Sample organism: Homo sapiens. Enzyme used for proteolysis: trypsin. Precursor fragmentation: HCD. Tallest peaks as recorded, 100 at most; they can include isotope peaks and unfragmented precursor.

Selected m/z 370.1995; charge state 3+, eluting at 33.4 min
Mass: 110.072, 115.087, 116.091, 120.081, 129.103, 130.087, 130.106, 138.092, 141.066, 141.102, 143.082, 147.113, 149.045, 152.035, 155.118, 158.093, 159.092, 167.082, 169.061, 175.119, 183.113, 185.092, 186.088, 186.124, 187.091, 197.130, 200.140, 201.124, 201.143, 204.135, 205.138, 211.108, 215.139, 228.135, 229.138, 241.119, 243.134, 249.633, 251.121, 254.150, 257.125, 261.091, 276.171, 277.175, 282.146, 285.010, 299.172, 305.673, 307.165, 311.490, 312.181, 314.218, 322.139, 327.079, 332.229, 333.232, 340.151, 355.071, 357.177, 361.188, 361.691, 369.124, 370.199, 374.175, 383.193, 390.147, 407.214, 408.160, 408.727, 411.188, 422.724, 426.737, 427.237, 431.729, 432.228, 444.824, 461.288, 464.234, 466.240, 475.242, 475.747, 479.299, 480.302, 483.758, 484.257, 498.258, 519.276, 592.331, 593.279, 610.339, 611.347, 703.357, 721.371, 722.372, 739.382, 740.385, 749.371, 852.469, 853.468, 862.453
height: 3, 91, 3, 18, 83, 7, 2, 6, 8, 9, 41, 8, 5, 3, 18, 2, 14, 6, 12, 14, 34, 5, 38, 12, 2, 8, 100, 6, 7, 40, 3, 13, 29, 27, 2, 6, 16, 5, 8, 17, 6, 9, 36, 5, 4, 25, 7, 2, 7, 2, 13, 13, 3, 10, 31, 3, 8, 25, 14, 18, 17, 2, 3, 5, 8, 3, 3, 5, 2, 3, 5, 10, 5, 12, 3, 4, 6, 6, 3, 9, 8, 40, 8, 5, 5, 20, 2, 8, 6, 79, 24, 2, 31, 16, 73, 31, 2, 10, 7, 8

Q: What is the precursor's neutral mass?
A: Neutral mass = 3 × (m/z − 1.00728) = 1107.577 Da.

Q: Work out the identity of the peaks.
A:
  147.113 y1
  204.135 y2
  332.229 y3
  479.299 y4
  610.339 y5
  305.673 y5(2+)
  739.382 y6
  852.469 y7
  426.737 y7(2+)
  483.758 y8(2+)
  519.276 y9(2+)
  143.082 b2
  257.125 b3
  129.103 y1-H2O
  130.087 y1-NH3
  186.124 y2-H2O
  314.218 y3-H2O
  461.288 y4-H2O
  721.371 y6-H2O
  361.188 y6-H2O(2+)
  475.242 y8-NH3(2+)
  115.087 a2
  370.199 prec(3+)
  299.172 internal ANL
  357.177 internal NLE
  374.175 internal LEM
  390.147 internal EMF-H2O
  407.214 internal MFK
  408.160 internal EMF
  464.234 internal MFKG
  120.081 imm. F
  116.091 a2 isotope
  130.106 y1-H2O isotope
  205.138 y2 isotope
  333.232 y3 isotope
  427.237 y7(2+) isotope
  475.747 y8-NH3(2+) isotope
  480.302 y4 isotope
  484.257 y8(2+) isotope
  611.347 y5 isotope
  722.372 y6-H2O isotope
  740.385 y6 isotope
  853.468 y7 isotope

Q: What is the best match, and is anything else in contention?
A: AANLEMFKGK (0.99)